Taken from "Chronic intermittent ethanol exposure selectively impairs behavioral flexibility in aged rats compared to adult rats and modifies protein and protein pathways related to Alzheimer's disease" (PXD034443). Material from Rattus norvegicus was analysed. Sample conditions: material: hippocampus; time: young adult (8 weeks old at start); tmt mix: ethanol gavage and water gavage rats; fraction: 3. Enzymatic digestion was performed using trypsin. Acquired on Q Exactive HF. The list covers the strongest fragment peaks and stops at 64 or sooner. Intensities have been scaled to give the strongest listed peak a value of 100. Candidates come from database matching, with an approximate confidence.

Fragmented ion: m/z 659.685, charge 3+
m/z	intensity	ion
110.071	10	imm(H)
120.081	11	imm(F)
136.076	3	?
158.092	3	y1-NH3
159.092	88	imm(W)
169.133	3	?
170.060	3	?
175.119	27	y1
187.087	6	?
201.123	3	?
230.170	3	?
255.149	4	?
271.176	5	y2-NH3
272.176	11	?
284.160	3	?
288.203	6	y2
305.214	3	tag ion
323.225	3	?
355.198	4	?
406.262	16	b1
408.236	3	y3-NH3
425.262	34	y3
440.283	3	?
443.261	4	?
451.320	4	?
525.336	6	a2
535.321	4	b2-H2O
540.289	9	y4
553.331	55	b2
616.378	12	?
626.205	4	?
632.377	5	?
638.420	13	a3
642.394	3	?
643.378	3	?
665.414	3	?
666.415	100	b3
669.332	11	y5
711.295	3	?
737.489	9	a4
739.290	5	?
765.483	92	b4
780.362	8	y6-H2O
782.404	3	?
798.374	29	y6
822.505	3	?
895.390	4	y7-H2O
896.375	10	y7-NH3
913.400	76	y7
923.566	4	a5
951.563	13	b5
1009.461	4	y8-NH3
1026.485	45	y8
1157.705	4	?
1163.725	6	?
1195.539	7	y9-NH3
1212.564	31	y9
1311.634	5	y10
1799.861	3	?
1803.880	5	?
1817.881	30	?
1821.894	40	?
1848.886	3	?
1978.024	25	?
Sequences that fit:
1) [+304.2071]-TFLVWIN[+0.9840]EEDHLR (0.99)
Modified residues: a TMTpro tag on the N-terminus and deamidation on N7; Theoretical neutral mass: 1976.0328 Da; Bond coverage: 12 of 12; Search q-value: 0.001; Species: Rattus norvegicus; Measured neutral mass: 1976.033 Da